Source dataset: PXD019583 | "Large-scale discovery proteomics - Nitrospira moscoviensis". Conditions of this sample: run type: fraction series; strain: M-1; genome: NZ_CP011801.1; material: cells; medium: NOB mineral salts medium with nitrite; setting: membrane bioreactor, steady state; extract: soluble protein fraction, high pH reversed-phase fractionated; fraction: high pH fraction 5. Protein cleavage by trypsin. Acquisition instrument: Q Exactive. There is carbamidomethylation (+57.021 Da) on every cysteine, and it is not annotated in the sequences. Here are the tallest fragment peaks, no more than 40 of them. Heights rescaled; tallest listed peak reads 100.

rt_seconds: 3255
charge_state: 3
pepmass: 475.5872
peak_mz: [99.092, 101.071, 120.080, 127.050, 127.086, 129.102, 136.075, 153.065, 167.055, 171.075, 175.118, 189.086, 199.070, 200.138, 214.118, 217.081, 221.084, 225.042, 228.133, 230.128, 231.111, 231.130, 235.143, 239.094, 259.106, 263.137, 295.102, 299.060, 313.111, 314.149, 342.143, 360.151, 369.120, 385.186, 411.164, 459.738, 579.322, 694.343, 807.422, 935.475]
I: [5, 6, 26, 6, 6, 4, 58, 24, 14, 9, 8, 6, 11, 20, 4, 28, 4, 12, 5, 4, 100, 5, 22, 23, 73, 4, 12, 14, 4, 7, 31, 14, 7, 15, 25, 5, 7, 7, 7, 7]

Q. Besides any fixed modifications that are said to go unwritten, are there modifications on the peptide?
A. No, none.

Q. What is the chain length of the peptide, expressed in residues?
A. The peptide is 11 residues long.

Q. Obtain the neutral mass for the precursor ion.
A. By the relation M = (m/z − 1.00728) × 3, M is 1423.740 Da.

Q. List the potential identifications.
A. YVNIQLDEFKR
Match confidence: 99%
Alternatives: none found

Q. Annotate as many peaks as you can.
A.
- 175.118: y1 +R
- 579.322: y4 +EFK
- 694.343: y5 +D
- 807.422: y6 +L
- 935.475: y7 +Q
- 263.137: b2 +YV
- 459.738: y7-NH3++
- 360.151: b3-NH3
- 235.143: a2
- 101.071: imm Q
- 120.080: imm F
- 136.075: imm Y

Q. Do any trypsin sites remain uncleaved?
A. 1, C-terminal to K10.

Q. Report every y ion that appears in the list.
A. y1, y4, y5, y6 and y7.

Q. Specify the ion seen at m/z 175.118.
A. m/z 175.118 is assigned as y1, that is, the last residue (R), charge 1+.